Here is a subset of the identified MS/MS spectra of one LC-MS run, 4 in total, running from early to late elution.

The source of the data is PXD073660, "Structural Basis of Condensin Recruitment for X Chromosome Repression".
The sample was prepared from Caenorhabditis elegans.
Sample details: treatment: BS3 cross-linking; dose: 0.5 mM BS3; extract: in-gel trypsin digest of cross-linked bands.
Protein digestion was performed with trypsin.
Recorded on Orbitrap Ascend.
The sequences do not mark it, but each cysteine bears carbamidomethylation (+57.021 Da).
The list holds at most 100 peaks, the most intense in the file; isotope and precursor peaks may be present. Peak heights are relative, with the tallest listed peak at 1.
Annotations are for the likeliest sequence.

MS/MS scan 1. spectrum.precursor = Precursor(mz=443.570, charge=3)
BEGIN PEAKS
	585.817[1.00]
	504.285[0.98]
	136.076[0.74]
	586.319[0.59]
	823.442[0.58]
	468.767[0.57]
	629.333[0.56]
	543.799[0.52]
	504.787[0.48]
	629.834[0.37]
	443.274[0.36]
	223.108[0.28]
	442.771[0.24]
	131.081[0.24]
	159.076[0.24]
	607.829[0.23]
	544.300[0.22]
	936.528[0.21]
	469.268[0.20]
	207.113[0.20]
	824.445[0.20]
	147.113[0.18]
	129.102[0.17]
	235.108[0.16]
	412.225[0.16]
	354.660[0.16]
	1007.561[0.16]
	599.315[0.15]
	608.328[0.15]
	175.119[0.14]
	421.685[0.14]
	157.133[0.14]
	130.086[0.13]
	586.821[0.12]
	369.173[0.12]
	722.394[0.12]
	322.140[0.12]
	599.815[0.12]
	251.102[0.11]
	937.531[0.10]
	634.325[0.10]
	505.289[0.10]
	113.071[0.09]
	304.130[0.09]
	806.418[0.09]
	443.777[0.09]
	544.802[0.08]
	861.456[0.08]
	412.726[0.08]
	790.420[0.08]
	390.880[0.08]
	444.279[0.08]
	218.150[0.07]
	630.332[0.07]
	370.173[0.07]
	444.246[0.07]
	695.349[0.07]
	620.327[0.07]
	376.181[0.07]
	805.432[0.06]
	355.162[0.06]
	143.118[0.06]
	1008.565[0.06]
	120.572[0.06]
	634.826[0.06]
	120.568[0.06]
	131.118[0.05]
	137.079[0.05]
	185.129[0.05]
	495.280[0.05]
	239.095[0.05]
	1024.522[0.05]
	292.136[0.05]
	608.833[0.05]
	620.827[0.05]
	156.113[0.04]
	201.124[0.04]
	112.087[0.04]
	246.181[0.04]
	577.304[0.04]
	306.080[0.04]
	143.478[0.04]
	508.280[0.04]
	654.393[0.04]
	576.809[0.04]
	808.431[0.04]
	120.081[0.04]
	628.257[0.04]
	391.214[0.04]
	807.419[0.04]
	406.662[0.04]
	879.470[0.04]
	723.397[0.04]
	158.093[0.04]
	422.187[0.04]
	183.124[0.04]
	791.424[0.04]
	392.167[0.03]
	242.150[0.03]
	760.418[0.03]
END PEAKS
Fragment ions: 112.09 Imm-R-NH3, 120.08 Imm-F, 129.10 y1-H2O, 130.09 y1-NH3, 131.08 a2, 136.08 Imm-Y, 137.08 Imm-Y M+1, 147.11 y1, 157.13 int AI-CO, 159.08 b2, 185.13 int AI, 201.12 y2-NH3, 207.11 int YA-CO, 218.15 y2, 223.11 int SY-CO, 235.11 int YA, 251.10 int SY, 304.13 b3-H2O, 322.14 b3, 390.88 y10^3, 391.21 y10^3 M+1, 412.23 y7^2, 412.73 y7^2 M+1, 468.77 y8^2, 469.27 y8^2 M+1, 495.28 y9-H2O^2, 504.29 y9^2, 504.79 y9^2 M+1, 505.29 y9^2 M+2, 576.81 y10-H2O^2, 577.30 y10-NH3^2, 585.82 y10^2, 586.32 y10^2 M+1, 586.82 y10^2 M+2, 620.33 y11-H2O^2, 620.83 y11-H2O^2 M+1, 629.33 y11^2, 629.83 y11^2 M+1, 630.33 y11^2 M+2, 722.39 y6, 723.40 y6 M+1, 805.43 y7-H2O, 806.42 y7-NH3, 807.42 y7-NH3 M+1, 823.44 y7, 824.45 y7 M+1, 936.53 y8, 937.53 y8 M+1, 1007.56 y9, 1008.57 y9 M+1, 1024.52 b9
Potential peptides:
* ASYAITNRFSAK (confident, 99%)
Formula: C59H93N17O18; From protein: Condensin complex subunit capg-1 (capg-1, G5EFJ4); Protein positions: 856-867

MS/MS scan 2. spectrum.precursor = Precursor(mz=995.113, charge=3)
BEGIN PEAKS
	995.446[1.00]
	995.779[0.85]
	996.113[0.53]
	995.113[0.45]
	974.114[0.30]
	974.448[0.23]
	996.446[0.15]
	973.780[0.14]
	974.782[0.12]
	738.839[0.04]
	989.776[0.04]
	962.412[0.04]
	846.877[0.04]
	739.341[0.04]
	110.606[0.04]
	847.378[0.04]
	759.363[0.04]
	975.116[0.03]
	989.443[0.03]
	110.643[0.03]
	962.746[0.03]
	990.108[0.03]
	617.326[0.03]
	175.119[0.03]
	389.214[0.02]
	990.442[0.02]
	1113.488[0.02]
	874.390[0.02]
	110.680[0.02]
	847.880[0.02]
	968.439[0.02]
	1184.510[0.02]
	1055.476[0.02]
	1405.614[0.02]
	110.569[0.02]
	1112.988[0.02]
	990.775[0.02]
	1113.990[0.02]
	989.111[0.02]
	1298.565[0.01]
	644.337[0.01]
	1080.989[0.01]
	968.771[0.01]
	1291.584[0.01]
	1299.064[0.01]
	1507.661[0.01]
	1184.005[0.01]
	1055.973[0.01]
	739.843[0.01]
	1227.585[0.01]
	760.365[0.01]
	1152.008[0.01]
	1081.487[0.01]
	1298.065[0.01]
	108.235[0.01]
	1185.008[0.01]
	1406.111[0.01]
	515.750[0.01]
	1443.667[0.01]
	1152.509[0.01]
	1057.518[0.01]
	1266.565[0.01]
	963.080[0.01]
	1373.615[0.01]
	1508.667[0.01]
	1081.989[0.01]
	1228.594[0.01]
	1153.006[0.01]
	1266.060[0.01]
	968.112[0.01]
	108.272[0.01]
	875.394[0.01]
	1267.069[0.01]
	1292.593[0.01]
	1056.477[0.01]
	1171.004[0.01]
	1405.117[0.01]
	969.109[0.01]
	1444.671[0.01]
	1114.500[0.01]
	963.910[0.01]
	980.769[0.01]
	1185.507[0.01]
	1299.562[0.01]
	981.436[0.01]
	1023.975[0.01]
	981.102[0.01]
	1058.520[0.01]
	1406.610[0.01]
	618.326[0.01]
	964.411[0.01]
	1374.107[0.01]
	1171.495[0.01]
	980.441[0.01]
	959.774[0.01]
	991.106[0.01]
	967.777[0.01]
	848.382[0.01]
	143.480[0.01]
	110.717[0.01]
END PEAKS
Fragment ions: 175.12 y1, 389.21 y3, 515.75 b9^2, 617.33 y5, 618.33 y5 M+1, 644.34 b6, 738.84 b13^2, 739.34 b13^2 M+1, 739.84 b13^2 M+2, 759.36 b7, 760.37 b7 M+1, 846.88 b15^2, 847.38 b15^2 M+1, 847.88 b15^2 M+2, 848.38 b15^2 M+3, 874.39 b8, 875.39 b8 M+1, 963.91 b17^2, 964.41 b17^2 M+1, 973.78 precursor-CH4SO^3, 974.11 precursor-CH4SO^3 M+1, 974.45 precursor-CH4SO^3 M+2, 974.78 precursor-CH4SO^3 M+3, 989.11 precursor-H2O^3, 989.44 precursor-NH3^3, 989.78 precursor-NH3^3 M+1, 990.11 precursor-NH3^3 M+2, 990.44 precursor-NH3^3 M+3, 995.11 precursor^3, 995.45 precursor^3 M+1, 995.78 precursor^3 M+2, 996.11 precursor^3 M+3, 1055.48 y18^2, 1055.97 y18^2 M+1, 1056.48 y18^2 M+2, 1057.52 y9, 1058.52 y9 M+1, 1080.99 y19-CH4SO^2, 1081.49 y19-CH4SO^2 M+1, 1081.99 y19-CH4SO^2 M+2, 1112.99 y19^2, 1113.49 y19^2 M+1, 1113.99 y19^2 M+2, 1114.50 y19^2 M+3, 1184.01 b21^2, 1184.51 b21^2 M+1, 1185.01 b21^2 M+2, 1185.51 b21^2 M+3, 1227.59 y11-CH4SO, 1228.59 y11-CH4SO M+1, 1291.58 y11, 1292.59 y11 M+1, 1298.07 b23^2, 1298.57 b23^2 M+1, 1299.06 b23^2 M+2, 1299.56 b23^2 M+3, 1405.12 b25^2, 1405.61 y25-NH3^2, 1406.11 y25-NH3^2 M+1, 1406.61 y25-NH3^2 M+2, 1443.67 y13-CH4SO, 1444.67 y13-CH4SO M+1, 1507.66 y13, 1508.67 y13 M+1
Potential peptides:
* RALTSDDDRPYADTDSM(ox)PEVDLDVDR (fairly confident, 90%)
Formula: C121H191N35O51S; From protein: Chromosome condensation protein dpy-27 (dpy-27, P48996); Protein positions: 7-32

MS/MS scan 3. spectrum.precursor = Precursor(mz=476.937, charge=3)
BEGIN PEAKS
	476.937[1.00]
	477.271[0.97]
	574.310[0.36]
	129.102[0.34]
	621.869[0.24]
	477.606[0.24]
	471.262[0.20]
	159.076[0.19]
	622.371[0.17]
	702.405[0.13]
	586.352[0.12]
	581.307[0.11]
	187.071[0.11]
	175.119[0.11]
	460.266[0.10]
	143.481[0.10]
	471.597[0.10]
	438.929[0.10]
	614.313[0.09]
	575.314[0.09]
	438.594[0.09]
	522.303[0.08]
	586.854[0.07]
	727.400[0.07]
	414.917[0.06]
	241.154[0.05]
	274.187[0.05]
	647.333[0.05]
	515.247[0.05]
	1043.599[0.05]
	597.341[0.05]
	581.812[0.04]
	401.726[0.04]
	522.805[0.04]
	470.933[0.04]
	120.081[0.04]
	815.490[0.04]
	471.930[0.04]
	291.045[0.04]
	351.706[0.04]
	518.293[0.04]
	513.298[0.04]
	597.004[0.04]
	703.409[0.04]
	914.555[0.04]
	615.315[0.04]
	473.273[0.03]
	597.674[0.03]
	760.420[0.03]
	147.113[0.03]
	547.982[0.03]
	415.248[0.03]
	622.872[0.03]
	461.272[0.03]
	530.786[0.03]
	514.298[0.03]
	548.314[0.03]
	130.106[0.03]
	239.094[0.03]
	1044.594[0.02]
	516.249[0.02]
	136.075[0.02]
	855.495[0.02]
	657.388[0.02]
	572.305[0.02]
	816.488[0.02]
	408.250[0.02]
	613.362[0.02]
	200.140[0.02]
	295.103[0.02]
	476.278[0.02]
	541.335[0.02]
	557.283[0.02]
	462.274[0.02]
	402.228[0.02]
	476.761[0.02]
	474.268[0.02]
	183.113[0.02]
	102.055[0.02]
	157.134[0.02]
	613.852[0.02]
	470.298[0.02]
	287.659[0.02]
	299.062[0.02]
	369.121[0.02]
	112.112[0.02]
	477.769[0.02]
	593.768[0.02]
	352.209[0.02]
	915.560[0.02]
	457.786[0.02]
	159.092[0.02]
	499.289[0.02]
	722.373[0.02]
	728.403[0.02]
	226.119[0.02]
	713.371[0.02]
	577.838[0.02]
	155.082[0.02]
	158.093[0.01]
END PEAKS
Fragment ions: 102.06 Imm-E, 158.09 y1-NH3, 159.08 a2, 159.09 Imm-W, 175.12 y1, 187.07 b2, 200.14 int AK, 274.19 y2, 287.66 y4^2, 351.71 y5^2, 352.21 y5^2 M+1, 408.25 y6^2, 414.92 y10^3, 415.25 y10^3 M+1, 438.59 y11^3, 438.93 y11^3 M+1, 457.79 y7^2, 460.27 y3, 461.27 y3 M+1, 470.30 int KEVL, 470.93 precursor-H2O^3, 471.26 precursor-NH3^3, 471.60 precursor-NH3^3 M+1, 471.93 precursor-NH3^3 M+2, 476.94 precursor^3, 477.27 precursor^3 M+1, 477.61 precursor^3 M+2, 513.30 y8-H2O^2, 515.25 b5, 516.25 b5 M+1, 522.30 y8^2, 522.81 y8^2 M+1, 557.28 y4-NH3, 574.31 y4, 575.31 y4 M+1, 577.84 y9-NH3^2, 586.35 y9^2, 586.85 y9^2 M+1, 613.36 y10-NH3^2, 614.31 b6, 615.32 b6 M+1, 621.87 y10^2, 622.37 y10^2 M+1, 622.87 y10^2 M+2, 657.39 y11^2, 702.41 y5, 703.41 y5 M+1, 727.40 b7, 728.40 b7 M+1, 815.49 y6, 816.49 y6 M+1, 855.50 b8, 914.56 y7, 915.56 y7 M+1, 1043.60 y8, 1044.59 y8 M+1
Potential peptides:
* DAAKEVLKNWVR (confident, 99%)
Formula: C64H105N19O18; From protein: Condensin complex subunit capg-1 (capg-1, G5EFJ4); Protein positions: 357-368

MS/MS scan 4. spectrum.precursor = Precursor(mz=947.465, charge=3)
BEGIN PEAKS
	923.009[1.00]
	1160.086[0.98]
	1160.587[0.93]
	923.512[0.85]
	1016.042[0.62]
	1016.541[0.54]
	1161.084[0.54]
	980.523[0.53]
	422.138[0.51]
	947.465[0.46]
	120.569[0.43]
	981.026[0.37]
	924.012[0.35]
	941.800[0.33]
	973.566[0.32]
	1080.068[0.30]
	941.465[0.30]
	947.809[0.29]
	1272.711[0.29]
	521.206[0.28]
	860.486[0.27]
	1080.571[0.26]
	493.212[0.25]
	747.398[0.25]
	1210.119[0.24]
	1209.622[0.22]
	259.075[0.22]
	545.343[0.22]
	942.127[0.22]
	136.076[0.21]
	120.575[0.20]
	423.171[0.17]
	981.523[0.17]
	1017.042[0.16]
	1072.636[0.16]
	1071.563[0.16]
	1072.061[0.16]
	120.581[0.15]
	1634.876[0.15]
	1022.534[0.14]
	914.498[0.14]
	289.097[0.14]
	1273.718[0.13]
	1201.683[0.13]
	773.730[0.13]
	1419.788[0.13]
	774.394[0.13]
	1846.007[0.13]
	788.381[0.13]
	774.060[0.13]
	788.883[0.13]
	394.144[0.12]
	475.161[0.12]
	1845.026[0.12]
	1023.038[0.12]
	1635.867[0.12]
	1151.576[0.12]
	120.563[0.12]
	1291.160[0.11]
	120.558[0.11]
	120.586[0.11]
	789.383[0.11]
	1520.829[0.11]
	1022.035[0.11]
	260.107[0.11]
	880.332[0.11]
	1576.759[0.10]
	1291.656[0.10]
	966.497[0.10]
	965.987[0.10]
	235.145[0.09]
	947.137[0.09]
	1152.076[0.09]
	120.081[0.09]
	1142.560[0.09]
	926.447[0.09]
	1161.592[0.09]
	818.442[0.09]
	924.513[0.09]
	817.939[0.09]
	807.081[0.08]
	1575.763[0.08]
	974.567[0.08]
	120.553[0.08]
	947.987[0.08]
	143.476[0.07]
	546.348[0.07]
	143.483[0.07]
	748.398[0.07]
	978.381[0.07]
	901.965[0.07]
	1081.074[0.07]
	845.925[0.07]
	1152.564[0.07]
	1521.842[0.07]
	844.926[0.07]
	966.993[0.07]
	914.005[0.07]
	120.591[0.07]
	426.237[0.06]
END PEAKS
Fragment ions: 120.08 Imm-F, 136.08 Imm-Y, 260.11 b2, 289.10 int CQ, 423.17 b3, 426.24 int PINT, 475.16 int CQAD, 545.34 y4, 546.35 y4 M+1, 747.40 y6, 748.40 y6 M+1, 817.94 y14^2, 818.44 y14^2 M+1, 860.49 y7, 914.01 y16-H2O^2, 914.50 y16-NH3^2, 923.01 y16^2, 923.51 y16^2 M+1, 924.01 y16^2 M+2, 924.51 y16^2 M+3, 941.47 precursor-H2O^3, 941.80 precursor-H2O^3 M+1, 942.13 precursor-H2O^3 M+2, 947.47 precursor^3, 973.57 y8, 974.57 y8 M+1, 978.38 b8-H2O, 980.52 y17^2, 981.03 y17^2 M+1, 981.52 y17^2 M+2, 1016.04 y18^2, 1016.54 y18^2 M+1, 1017.04 y18^2 M+2, 1071.56 y19-NH3^2, 1072.06 y19-NH3^2 M+1, 1072.64 y9, 1080.07 y19^2, 1080.57 y19^2 M+1, 1081.07 y19^2 M+2, 1151.58 y20-NH3^2, 1152.08 y20-NH3^2 M+1, 1160.09 y20^2, 1160.59 y20^2 M+1, 1161.08 y20^2 M+2, 1161.59 y20^2 M+3, 1201.68 y10, 1209.62 y21^2, 1210.12 y21^2 M+1, 1272.71 y11, 1273.72 y11 M+1, 1291.16 y22^2, 1291.66 y22^2 M+1, 1419.79 y12, 1520.83 y13, 1521.84 y13 M+1, 1634.88 y14, 1635.87 y14 M+1, 1845.03 y16
Potential peptides:
* QMYVCQADPINTFAEVLISDLREK (fairly confident, 90%)
Formula: C124H198N32O40S2; From protein: Condensin complex subunit capg-1 (capg-1, G5EFJ4); Protein positions: 444-467